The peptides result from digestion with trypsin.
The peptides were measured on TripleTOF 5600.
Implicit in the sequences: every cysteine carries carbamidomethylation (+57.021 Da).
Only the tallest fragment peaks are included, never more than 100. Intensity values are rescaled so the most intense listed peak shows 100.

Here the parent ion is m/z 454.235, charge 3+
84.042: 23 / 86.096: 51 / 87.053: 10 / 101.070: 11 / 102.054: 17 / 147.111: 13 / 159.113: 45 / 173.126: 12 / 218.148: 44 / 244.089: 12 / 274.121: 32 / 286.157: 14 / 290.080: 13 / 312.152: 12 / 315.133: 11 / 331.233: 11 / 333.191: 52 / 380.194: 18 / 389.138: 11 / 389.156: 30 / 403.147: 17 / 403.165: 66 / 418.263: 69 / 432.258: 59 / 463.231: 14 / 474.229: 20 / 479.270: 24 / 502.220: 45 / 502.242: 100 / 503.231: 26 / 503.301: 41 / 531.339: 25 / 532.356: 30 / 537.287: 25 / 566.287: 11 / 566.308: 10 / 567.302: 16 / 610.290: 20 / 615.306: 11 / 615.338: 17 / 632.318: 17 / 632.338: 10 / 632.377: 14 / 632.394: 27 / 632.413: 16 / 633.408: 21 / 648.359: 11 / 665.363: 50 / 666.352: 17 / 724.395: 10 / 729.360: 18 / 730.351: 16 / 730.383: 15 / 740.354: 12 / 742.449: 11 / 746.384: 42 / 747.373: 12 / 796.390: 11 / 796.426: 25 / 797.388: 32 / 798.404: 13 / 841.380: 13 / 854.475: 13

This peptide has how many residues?
Residue count: 11.

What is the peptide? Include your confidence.
ICEVINEAVWK, probability 99%

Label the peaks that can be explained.
502.242 b4, 403.165 b3, 432.258 y3, 333.191 y2, 86.096 imm(L/I), 746.384 y6, 503.301 y4, 274.121 b2, 729.360 b6, 102.054 imm(E), 147.111 y1, 841.380 b7-NH3, 615.306 b5, 632.338 y5

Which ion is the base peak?
For m/z 502.242, the assignment is b4: the first 4 residues (ICEV), charge 1+.

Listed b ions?
b2, b3, b4, b5 and b6.

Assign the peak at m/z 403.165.
The peak at m/z 403.165 belongs to b3, i.e. the first 3 residues (ICE), charge 1+.

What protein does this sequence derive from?
Tripeptidyl-peptidase 2 (TPP2, P29144), residues 341 to 351.